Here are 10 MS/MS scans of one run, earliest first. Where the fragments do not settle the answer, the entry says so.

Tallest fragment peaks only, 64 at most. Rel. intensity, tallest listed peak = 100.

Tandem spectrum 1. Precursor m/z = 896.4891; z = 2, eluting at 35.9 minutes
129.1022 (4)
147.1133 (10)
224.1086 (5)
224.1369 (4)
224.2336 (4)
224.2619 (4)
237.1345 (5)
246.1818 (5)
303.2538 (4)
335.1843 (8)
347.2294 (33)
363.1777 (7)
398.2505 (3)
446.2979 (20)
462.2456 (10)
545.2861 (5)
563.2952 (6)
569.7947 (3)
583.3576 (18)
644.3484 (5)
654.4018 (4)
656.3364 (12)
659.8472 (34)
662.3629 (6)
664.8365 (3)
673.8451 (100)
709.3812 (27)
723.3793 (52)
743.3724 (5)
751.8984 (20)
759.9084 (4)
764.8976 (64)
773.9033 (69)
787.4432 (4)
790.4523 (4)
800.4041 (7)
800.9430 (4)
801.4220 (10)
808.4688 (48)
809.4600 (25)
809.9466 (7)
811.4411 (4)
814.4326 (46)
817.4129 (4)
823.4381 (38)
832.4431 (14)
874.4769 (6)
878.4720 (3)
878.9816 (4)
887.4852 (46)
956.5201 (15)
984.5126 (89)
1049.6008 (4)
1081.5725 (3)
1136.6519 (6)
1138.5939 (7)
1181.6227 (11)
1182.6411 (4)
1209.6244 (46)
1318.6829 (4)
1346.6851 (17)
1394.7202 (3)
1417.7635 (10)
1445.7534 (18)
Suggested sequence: AVAREESGK[Propionyl]PGAHVTVK (confidence 90%)
Precursor mass error: -0.1 ppm; Source protein: Heterogeneous nuclear ribonucleoproteins A2/B1 (HNRNPA2B1, P22626); Taxon: Homo sapiens; Measured neutral mass: 1790.964 Da
Annotation:
- 129.1022: y1-H2O
- 147.1133: y1
- 224.1369: b3-H2O
- 237.1345: internal HV
- 246.1818: y2
- 347.2294: y3
- 363.1777: internal PGAH
- 398.2505: b4
- 446.2979: y4
- 462.2456: internal PGAHV
- 563.2952: internal PGAHVT
- 569.7947: b11²⁺
- 583.3576: y5
- 656.3364: b6
- 664.8365: b13-H2O²⁺
- 673.8451: b13²⁺
- 723.3793: b14²⁺
- 743.3724: b7
- 764.8976: b15-H2O²⁺
- 773.9033: b15²⁺
- 790.4523: y8-H2O
- 808.4688: y8
- 811.4411: y15²⁺
- 814.4326: b16-H2O²⁺
- 823.4381: b16²⁺
- 887.4852: precursor-H2O²⁺
- 956.5201: a9
- 984.5126: b9
- 1081.5725: b10
- 1136.6519: y11
- 1138.5939: b11
- 1181.6227: a12
- 1209.6244: b12
- 1318.6829: a13
- 1346.6851: b13
- 1394.7202: y13
- 1417.7635: a14
- 1445.7534: b14

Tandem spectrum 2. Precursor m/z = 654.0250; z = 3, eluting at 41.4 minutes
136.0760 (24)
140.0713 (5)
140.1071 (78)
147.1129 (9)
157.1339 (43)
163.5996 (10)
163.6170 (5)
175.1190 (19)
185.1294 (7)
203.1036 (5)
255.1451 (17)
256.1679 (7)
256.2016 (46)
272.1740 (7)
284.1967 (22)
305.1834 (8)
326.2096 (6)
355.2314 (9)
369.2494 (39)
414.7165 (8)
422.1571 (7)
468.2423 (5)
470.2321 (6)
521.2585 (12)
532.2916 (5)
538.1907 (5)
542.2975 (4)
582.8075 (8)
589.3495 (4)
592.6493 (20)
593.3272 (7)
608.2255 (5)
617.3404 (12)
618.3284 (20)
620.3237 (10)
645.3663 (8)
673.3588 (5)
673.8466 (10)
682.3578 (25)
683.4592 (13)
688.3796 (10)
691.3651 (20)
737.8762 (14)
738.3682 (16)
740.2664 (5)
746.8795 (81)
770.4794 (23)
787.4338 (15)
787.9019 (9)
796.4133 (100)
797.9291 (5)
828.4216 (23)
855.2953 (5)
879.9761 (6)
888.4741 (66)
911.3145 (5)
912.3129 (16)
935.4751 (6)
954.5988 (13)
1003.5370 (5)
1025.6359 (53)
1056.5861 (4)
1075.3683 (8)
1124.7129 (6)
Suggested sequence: AIK[Propionyl]VEQATKPSFESGRR (confidence 90%)
Precursor mass error: -0.3 ppm; Source protein: RNA-binding motif protein, X chromosome (RBMX, P38159); Taxon: Homo sapiens; Measured neutral mass: 1959.053 Da
Annotation:
- 157.1339: a2
- 175.1190: y1
- 185.1294: b2
- 256.2016: internal K[Propionyl]V-CO
- 284.1967: internal K[Propionyl]V
- 369.2494: b3
- 468.2423: y8²⁺
- 532.2916: y9²⁺
- 582.8075: y10²⁺
- 592.6493: y15³⁺
- 618.3284: y11²⁺
- 673.3588: y12-H2O²⁺
- 673.8466: y12-NH3²⁺
- 682.3578: y12²⁺
- 737.8762: y13-H2O²⁺
- 738.3682: y13-NH3²⁺
- 746.8795: y13²⁺
- 787.9019: y14-NH3²⁺
- 796.4133: y14²⁺
- 888.4741: y15²⁺
- 935.4751: y8

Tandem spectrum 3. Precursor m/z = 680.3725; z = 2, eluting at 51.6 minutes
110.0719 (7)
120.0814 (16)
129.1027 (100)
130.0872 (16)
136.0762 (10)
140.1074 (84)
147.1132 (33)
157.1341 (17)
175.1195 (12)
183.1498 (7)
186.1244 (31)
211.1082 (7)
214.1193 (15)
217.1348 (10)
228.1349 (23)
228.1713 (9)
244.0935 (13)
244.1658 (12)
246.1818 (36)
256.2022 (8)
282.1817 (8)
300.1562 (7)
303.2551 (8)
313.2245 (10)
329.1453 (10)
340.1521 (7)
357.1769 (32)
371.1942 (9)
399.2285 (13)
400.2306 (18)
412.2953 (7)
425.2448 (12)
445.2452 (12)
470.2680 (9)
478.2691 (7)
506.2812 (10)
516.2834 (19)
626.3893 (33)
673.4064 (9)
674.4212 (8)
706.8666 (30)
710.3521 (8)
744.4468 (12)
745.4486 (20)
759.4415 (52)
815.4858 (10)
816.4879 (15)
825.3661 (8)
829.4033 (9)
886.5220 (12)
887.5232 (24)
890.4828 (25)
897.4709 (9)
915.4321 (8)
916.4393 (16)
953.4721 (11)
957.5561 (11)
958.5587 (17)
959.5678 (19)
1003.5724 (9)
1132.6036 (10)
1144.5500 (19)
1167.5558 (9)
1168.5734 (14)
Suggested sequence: INELMPK[Propionyl]YAPK (confidence 90%)
Precursor mass error: +2.7 ppm; Source protein: Mesencephalic astrocyte-derived neurotrophic factor (MANF, P55145); Taxon: Homo sapiens; Measured neutral mass: 1358.730 Da
Annotation:
- 129.1027: y1-H2O
- 130.0872: y1-NH3
- 136.0762: Imm-Y
- 147.1132: y1
- 211.1082: b2-NH3
- 228.1349: b2
- 244.1658: y2
- 340.1521: b3-NH3
- 357.1769: b3
- 445.2452: internal PK[Propionyl]Y
- 470.2680: b4
- 478.2691: y4
- 516.2834: internal PK[Propionyl]YA
- 759.4415: y6
- 890.4828: y7
- 1003.5724: y8
- 1132.6036: y9

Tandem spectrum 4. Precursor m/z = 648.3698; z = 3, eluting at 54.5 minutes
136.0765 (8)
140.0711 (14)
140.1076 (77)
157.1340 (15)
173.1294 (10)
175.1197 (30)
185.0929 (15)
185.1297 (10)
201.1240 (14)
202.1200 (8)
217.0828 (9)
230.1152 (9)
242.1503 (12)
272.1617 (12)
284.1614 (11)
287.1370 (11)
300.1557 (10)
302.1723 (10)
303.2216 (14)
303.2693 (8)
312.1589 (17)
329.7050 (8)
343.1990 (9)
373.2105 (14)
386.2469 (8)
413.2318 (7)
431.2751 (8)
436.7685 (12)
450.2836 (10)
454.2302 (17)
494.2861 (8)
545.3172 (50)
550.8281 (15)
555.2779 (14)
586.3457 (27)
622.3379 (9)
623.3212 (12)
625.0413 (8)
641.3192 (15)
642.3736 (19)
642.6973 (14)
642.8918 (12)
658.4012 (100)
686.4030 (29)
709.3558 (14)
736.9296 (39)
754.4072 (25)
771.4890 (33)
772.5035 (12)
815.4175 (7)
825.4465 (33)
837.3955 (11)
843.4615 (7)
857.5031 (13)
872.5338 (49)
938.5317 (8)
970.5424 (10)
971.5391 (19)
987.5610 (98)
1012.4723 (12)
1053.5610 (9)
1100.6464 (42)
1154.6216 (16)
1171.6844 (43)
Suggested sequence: QTGK[Propionyl]TSIAIDTIINQKR (confidence 90%)
Precursor mass error: +1.5 ppm; Source protein: ATP synthase F(1) complex subunit alpha, mitochondrial (ATP5F1A, P25705); Taxon: Homo sapiens; Measured neutral mass: 1942.088 Da
Annotation:
- 157.1340: internal IA-CO
- 173.1294: internal SI-CO
- 175.1197: y1
- 185.1297: internal IA
- 201.1240: internal SI
- 202.1200: a2
- 217.0828: internal DT
- 230.1152: b2
- 242.1503: internal GK[Propionyl]
- 272.1617: internal SIA
- 284.1614: internal TSI-H2O
- 287.1370: b3
- 300.1557: internal AID
- 302.1723: internal TSI
- 329.7050: y5²⁺
- 343.1990: internal TGK[Propionyl]
- 373.2105: internal K[Propionyl]TS
- 386.2469: y6²⁺
- 413.2318: b8-H2O²⁺
- 431.2751: y3
- 436.7685: y7²⁺
- 454.2302: b4-NH3
- 494.2861: y8²⁺
- 545.3172: y4
- 550.8281: y9²⁺
- 555.2779: b5-NH3
- 586.3457: y10²⁺
- 642.3736: precursor-H2O³⁺
- 642.6973: precursor-NH3³⁺
- 642.8918: y11²⁺
- 658.4012: y5
- 686.4030: y12²⁺
- 736.9296: y13²⁺
- 754.4072: b7-H2O
- 771.4890: y6
- 825.4465: b8-H2O
- 843.4615: b8
- 857.5031: y15²⁺
- 872.5338: y7
- 938.5317: b9-H2O
- 970.5424: y8-NH3
- 987.5610: y8
- 1053.5610: b10-H2O
- 1100.6464: y9
- 1154.6216: b11-H2O
- 1171.6844: y10

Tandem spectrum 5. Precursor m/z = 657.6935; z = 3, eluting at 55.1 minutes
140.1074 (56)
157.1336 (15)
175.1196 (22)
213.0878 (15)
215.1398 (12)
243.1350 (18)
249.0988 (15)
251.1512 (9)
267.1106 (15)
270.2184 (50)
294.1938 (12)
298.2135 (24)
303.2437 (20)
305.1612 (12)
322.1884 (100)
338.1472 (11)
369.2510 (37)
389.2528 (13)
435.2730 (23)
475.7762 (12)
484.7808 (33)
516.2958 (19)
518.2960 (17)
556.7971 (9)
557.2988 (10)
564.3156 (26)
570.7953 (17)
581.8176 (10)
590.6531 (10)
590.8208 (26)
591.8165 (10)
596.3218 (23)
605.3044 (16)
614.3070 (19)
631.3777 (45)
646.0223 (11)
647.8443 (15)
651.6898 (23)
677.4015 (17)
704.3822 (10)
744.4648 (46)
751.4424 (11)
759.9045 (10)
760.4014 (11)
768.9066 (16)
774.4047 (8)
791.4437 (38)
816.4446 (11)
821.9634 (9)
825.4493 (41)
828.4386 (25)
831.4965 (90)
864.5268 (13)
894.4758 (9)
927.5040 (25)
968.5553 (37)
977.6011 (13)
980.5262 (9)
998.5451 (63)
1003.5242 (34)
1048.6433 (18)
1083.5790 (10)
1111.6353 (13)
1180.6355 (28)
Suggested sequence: K[Propionyl]HLEINPDHSIIETLR (confidence 90%)
Precursor mass error: +0.1 ppm; Source protein: Heat shock protein HSP 90-alpha (HSP90AA1, P07900); Taxon: Homo sapiens; Measured neutral mass: 1970.059 Da
Annotation:
- 157.1336: a1
- 175.1196: y1
- 213.0878: internal PD
- 215.1398: internal TL
- 243.1350: internal LE
- 251.1512: internal HL
- 294.1938: a2
- 305.1612: b2-NH3
- 322.1884: b2
- 389.2528: y3
- 435.2730: b3
- 475.7762: y8-H2O²⁺
- 484.7808: y8²⁺
- 518.2960: y4
- 564.3156: b4
- 570.7953: b9²⁺
- 581.8176: y10-H2O²⁺
- 590.8208: y10²⁺
- 596.3218: y15³⁺
- 605.3044: b10-H2O²⁺
- 614.3070: b10²⁺
- 631.3777: y5
- 647.8443: y11²⁺
- 651.6898: precursor-H2O³⁺
- 677.4015: b5
- 704.3822: y12²⁺
- 744.4648: y6
- 759.9045: y13-H2O²⁺
- 760.4014: y13-H2O²⁺ iso1
- 768.9066: y13²⁺
- 791.4437: b6
- 816.4446: y14-H2O²⁺
- 825.4493: y14²⁺
- 831.4965: y7
- 968.5553: y8
- 1003.5242: b8
- 1083.5790: y9
- 1180.6355: y10

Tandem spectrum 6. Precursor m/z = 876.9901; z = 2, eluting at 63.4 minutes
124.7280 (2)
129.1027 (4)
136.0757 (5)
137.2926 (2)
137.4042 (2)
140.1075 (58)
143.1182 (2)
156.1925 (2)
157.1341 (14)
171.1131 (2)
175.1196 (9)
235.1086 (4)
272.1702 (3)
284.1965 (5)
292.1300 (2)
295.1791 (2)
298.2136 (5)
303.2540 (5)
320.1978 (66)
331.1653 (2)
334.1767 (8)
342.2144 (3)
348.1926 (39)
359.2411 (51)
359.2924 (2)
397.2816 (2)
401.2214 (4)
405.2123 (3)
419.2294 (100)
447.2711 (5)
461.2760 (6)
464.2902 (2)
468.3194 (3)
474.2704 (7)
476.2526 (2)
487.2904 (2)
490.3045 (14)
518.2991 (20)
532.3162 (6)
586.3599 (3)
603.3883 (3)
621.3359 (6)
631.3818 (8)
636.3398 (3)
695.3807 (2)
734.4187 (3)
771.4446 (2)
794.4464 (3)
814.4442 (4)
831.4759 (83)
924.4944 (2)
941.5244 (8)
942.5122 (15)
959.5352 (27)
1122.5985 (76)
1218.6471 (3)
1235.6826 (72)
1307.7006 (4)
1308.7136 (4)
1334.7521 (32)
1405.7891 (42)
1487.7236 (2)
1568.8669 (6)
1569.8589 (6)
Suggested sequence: K[Propionyl]YAVLYQPLFDK[Propionyl]R (confidence 90%)
Precursor mass error: +2.6 ppm; Source protein: Nucleosome assembly protein 1-like 1 (NAP1L1, P55209); Taxon: Homo sapiens; Measured neutral mass: 1751.966 Da
Annotation:
- 136.0757: Imm-Y
- 143.1182: internal AV-CO
- 157.1341: a1
- 171.1131: internal AV
- 175.1196: y1
- 235.1086: internal YA
- 284.1965: internal AVL
- 292.1300: internal YQ
- 320.1978: a2
- 331.1653: b2-NH3
- 334.1767: internal YAV
- 342.2144: y2-NH3
- 348.1926: b2
- 359.2411: y2
- 401.2214: b3-H2O
- 405.2123: internal LYQ
- 419.2294: b3
- 474.2704: y3
- 490.3045: a4
- 518.2991: b4
- 603.3883: a5
- 621.3359: y4
- 631.3818: b5
- 734.4187: y5
- 794.4464: b6
- 814.4442: y6-NH3
- 831.4759: y6
- 941.5244: y7-H2O
- 942.5122: y7-NH3
- 959.5352: y7
- 1122.5985: y8
- 1218.6471: y9-NH3
- 1235.6826: y9
- 1334.7521: y10
- 1405.7891: y11

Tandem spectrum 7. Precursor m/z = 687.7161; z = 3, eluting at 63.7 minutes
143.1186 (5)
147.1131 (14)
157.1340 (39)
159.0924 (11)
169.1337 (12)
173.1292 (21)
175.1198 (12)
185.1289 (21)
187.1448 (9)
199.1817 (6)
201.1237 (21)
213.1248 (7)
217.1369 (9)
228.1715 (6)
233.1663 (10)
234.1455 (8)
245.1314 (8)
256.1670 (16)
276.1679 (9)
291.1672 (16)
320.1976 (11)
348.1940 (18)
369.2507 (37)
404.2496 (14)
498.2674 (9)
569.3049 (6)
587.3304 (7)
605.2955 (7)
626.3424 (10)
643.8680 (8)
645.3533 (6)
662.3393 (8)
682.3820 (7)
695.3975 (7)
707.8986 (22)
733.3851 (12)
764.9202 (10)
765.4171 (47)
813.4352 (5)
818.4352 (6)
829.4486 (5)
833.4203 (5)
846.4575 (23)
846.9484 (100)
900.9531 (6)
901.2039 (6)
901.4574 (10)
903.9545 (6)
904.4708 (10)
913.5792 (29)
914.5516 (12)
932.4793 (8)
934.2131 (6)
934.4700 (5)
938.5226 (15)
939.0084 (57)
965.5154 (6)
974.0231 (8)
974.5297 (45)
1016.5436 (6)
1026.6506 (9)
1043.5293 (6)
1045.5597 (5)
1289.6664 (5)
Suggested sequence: LAK[Carbamidomethyl]YNQLLRIEEELGSK (confidence 90%)
Precursor mass error: -0.1 ppm; Source protein: Alpha-enolase (ENO1, P06733); Taxon: Homo sapiens; Measured neutral mass: 2060.126 Da
Annotation:
- 147.1131: y1
- 157.1340: a2
- 185.1289: b2
- 234.1455: y2
- 291.1672: y3
- 404.2496: y4
- 587.3304: y10²⁺
- 626.3424: y15³⁺
- 643.8680: y11²⁺
- 662.3393: y6
- 707.8986: y12²⁺
- 764.9202: b12²⁺
- 829.4486: b13²⁺
- 846.4575: y14²⁺
- 904.4708: y8
- 939.0084: y15²⁺
- 965.5154: y16-H2O²⁺
- 974.5297: y16²⁺
- 1043.5293: y9-NH3

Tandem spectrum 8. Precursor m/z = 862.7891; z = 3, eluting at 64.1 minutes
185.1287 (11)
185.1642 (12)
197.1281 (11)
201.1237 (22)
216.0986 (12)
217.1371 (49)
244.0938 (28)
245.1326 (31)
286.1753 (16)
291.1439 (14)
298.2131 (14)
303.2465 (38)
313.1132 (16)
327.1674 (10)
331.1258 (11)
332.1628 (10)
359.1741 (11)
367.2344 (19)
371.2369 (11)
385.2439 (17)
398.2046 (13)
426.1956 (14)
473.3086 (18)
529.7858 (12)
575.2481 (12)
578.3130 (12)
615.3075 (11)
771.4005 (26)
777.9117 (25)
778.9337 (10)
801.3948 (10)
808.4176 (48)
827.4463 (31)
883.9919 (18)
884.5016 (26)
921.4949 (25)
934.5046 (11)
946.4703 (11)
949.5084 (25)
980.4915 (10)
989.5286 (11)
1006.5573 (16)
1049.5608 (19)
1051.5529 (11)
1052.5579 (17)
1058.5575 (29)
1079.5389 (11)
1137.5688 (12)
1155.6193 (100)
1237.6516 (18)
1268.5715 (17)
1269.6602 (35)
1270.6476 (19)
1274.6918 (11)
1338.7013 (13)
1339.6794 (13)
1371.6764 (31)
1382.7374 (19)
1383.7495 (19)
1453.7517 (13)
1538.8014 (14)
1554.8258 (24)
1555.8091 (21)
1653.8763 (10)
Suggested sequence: LMNESLMLVTALNPHIGYDK[Propionyl]AAK with an M+1 precursor (confidence 55%); else LMNESLMLVTALNPHIGYDKAAK[Propionyl] with an M+1 precursor (confidence 20%); else something else (confidence 25%)
Same sequence; the site is what is uncertain.
Measured neutral mass: 2585.345 Da (M+1 peak)
Annotation, taking the likeliest candidate:
- 185.1287: internal AL
- 201.1237: y2-NH3
- 216.0986: internal NE-CO
- 217.1371: a2
- 244.0938: internal NE
- 245.1326: b2
- 286.1753: internal TAL
- 313.1132: internal NES-H2O
- 331.1258: internal NES
- 332.1628: internal SLM
- 359.1741: b3
- 385.2439: internal LVTA
- 473.3086: y4
- 529.7858: y9²⁺
- 575.2481: b5
- 578.3130: y10²⁺
- 777.9117: y14²⁺
- 808.4176: y7
- 827.4463: y15²⁺
- 883.9919: y16²⁺
- 884.5016: y16²⁺ iso1
- 921.4949: y8
- 949.5084: y17²⁺
- 1049.5608: y19²⁺
- 1058.5575: y9
- 1155.6193: y10
- 1269.6602: y11
- 1382.7374: y12
- 1383.7495: y12 iso1
- 1453.7517: y13
- 1554.8258: y14
- 1653.8763: y15

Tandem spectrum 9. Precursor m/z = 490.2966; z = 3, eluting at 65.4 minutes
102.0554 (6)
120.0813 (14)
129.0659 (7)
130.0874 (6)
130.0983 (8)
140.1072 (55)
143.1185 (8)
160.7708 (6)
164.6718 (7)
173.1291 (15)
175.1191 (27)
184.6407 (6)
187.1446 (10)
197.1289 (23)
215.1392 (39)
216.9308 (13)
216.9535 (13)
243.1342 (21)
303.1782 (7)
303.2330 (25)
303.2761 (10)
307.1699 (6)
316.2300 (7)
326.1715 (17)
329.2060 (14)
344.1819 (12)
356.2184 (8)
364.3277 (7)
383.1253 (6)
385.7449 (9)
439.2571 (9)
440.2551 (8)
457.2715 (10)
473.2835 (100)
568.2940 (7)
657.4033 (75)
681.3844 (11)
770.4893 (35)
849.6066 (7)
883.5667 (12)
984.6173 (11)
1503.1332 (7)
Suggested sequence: EILETLIK[Propionyl]GLQR (confidence 90%)
Precursor mass error: +1.3 ppm; Source protein: Glutamine--fructose-6-phosphate aminotransferase [isomerizing] 1 (GFPT1, Q06210); Taxon: Homo sapiens; Measured neutral mass: 1467.868 Da
Annotation:
- 102.0554: a1
- 175.1191: y1
- 215.1392: a2
- 243.1342: b2
- 303.1782: y2
- 326.1715: internal LET-H2O
- 329.2060: y5²⁺
- 344.1819: internal LET
- 356.2184: b3
- 385.7449: y6²⁺
- 473.2835: y4
- 568.2940: b5-H2O
- 657.4033: y5
- 681.3844: b6-H2O
- 770.4893: y6
- 883.5667: y7
- 984.6173: y8

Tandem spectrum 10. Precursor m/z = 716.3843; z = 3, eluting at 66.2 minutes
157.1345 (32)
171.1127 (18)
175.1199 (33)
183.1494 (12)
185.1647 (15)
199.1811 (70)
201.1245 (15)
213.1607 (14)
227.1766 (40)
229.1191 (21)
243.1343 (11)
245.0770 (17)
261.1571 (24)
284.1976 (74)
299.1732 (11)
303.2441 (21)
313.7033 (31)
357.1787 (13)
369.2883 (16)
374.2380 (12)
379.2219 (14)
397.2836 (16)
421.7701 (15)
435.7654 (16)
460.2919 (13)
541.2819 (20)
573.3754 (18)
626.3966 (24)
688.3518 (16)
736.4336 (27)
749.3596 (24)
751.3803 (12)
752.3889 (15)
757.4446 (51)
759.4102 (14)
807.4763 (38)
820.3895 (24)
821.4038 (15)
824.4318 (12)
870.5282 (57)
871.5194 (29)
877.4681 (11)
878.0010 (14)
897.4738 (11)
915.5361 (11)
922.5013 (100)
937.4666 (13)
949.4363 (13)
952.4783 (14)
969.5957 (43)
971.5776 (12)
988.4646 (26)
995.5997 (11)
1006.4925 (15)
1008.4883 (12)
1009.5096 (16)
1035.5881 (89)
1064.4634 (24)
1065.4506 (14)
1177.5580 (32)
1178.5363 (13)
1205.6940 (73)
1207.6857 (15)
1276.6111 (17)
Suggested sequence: TRAIK[Propionyl]MLVLDEADEMLNK with an M+1 precursor (confidence 90%)
Source protein: Eukaryotic initiation factor 4A-III (EIF4A3, P38919); Taxon: Homo sapiens; Measured neutral mass: 2146.131 Da (M+1 peak)
Annotation:
- 261.1571: y2
- 313.7033: b5²⁺
- 374.2380: y3
- 379.2219: b6²⁺
- 435.7654: b7²⁺
- 626.3966: b5
- 749.3596: y6
- 757.4446: b6
- 820.3895: y7
- 870.5282: b7
- 949.4363: y8
- 969.5957: b8
- 1064.4634: y9
- 1177.5580: y10
- 1276.6111: y11

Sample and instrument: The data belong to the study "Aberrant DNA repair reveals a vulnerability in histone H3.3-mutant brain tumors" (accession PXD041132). Sample source (organism): Homo sapiens. The study asks how pediatric glioma histone H3.3 mutations (K27M, G34R, G34V) affect histone modifications alongside aberrant DNA repair. U2OS cells expressing SNAP-tagged wild-type or mutant H3.3 were extracted, and histone bands were profiled for post-translational modifications by label-free LC-MS/MS, with solvent blanks included. The enzyme used for digestion was trypsin. Fragmentation by HCD; spectra measured on Q Exactive HF.